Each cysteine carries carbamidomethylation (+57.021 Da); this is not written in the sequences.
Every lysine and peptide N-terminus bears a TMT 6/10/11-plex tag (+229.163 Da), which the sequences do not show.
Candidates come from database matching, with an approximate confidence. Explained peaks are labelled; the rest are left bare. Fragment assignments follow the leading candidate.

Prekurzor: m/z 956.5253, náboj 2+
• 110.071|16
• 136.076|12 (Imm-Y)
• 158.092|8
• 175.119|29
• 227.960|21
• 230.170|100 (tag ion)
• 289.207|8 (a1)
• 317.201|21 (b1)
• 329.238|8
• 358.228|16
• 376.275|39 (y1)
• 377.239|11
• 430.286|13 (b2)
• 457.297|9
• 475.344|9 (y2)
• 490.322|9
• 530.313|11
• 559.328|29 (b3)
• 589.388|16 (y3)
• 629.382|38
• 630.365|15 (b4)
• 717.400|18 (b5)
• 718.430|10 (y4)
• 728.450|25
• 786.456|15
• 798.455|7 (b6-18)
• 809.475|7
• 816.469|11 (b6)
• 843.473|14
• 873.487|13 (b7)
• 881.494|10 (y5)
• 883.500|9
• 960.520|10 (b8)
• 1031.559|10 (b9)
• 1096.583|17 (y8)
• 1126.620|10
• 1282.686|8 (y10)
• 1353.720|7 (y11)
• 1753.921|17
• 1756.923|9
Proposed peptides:
#1 SIEASVGSAYENVK [almost certain, 99%]
Modified residues: only the fixed ones; Molecular formula: C78[13C]8H140N18[15N]2O28; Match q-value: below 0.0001; Observed mass: 1911.036 Da

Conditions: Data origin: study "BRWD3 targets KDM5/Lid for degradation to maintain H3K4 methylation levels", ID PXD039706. Organism: Drosophila melanogaster. Conditions of this sample: material: embryos; time: 18-24 h after egg laying; extract: anti-HA immunoprecipitation; mixed conditions: BRWD3-HA IP and Oregon-R control IP, 3 replicates each. The protein sample was treated with trypsin for digestion. The measurements used Orbitrap Fusion as the mass spectrometer and HCD for fragmentation.